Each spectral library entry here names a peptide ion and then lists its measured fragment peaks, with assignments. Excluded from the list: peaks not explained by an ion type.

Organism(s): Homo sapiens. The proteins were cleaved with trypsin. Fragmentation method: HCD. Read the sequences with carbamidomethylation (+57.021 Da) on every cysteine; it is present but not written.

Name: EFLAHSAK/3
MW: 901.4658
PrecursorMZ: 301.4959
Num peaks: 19
74.061 2 y1 2+
84.045 9 imm(E-H2O)
84.082 12 imm(K-NH3)
86.097 100 imm(L/I)
101.108 2 imm(K)
102.056 3 a1
110.072 4 imm(H)
120.081 13 imm(F)
129.103 13 y1-H2O
130.087 10 y1-NH3
147.113 21 y1
201.124 2 y2-NH3
221.625 5 y4 2+
257.143 4 y5 2+
296.136 1 int(AHS)
305.184 3 y3
313.685 2 y6 2+
442.242 2 y4
513.280 2 y5
Assignment confidence: 99%